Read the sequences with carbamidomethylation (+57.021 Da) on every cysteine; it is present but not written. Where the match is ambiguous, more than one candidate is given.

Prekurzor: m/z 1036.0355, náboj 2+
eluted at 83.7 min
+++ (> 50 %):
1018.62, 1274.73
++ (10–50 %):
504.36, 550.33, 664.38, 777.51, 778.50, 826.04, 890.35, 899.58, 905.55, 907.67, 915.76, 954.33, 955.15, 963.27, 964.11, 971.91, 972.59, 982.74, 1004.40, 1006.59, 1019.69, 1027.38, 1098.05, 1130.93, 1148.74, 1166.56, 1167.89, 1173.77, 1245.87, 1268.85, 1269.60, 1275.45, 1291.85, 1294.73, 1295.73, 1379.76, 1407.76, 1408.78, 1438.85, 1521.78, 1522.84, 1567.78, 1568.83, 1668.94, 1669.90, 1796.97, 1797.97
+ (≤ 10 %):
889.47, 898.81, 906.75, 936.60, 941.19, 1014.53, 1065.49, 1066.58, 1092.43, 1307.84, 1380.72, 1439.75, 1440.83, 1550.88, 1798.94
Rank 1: KLFDEFRETQINFQQK
Certainty: 99%
Formula: C94H143N25O28 | Share of listed intensity explained: 53% | Cleavages seen: 12 of 15 | Precursor neutral mass: 2070.056 Da | Order not fixed by the main ion series: K1-L2, F3-D4, Q15-K16
Matched peaks:
1274.73	y10-NH3
963.27	b15^2+ or y15-H2O^2+
1407.76	b11
1027.38	precursor-H2O^2+
1408.78	b11 isotope
664.38	y5
1294.73	b10
1567.78	y12
1438.85	y11
915.76	y14^2+
1521.78	b12
1669.90	b13 isotope
1668.94	b13
1166.56	b9
1522.84	b12 isotope
1006.59	y8
1295.73	b10 isotope
1291.85	y10
905.55	y7
504.36	b4
1568.83	y12 isotope
1379.76	a11
1796.97	b14
550.33	y4
777.51	y6
936.60	b7
1439.75	y11 isotope
1065.49	b8
906.75	y7 isotope

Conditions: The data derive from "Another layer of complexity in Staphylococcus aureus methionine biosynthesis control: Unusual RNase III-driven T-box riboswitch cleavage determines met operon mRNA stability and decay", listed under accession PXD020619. The analysed material came from Staphylococcus aureus subsp. aureus str. Newman. Experimental condition: strain: Newman; material: cells; medium: chemically defined medium without methionine; treatment: methionine addition after methionine deprivation; dose: 10 mM methionine; time: 60 min after methionine addition; method: Orbitrap Elite, label-free. Proteins were digested with trypsin. Fragmentation | CID. Fragment tolerance: 0.5 m/z.